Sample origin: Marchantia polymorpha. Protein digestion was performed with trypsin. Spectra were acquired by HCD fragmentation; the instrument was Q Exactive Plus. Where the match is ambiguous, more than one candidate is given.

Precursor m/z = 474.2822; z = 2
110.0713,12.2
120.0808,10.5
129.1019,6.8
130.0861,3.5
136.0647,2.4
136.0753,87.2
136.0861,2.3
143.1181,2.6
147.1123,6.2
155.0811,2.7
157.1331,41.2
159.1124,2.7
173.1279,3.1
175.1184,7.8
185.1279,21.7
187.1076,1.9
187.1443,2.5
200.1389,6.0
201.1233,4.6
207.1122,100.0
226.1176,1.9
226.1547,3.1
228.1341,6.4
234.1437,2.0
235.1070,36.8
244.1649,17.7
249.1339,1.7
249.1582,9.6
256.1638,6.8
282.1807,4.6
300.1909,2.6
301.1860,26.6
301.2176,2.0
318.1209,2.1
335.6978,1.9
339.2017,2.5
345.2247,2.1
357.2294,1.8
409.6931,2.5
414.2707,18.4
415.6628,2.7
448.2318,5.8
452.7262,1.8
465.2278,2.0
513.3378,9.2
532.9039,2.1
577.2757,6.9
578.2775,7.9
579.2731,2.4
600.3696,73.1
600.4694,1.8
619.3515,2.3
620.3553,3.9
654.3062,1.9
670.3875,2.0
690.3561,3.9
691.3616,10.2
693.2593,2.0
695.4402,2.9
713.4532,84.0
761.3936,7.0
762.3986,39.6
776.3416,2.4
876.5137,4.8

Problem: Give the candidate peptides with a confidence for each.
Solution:
* AYISVLGPK [0.99]

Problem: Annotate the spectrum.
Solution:
* 207.1122 = a2
* 136.0753 = imm(Y)
* 713.4532 = y7
* 600.3696 = y6
* 235.1070 = b2
* 301.1860 = y3
* 414.2707 = y4
* 244.1649 = y2
* 513.3378 = y5
* 129.1019 = y1-H2O
* 147.1123 = y1
* 876.5137 = y8
* 201.1233 = internal-IS
* 282.1807 = internal-ISV-H2O
* 130.0861 = y1-NH3
* 173.1279 = internal-IS-CO
* 226.1547 = y2-H2O
* 695.4402 = y7-H2O
* 155.0811 = internal-GP
* 159.1124 = internal-SV-CO
* 300.1909 = internal-ISV
* 187.1076 = internal-SV
* 357.2294 = y7++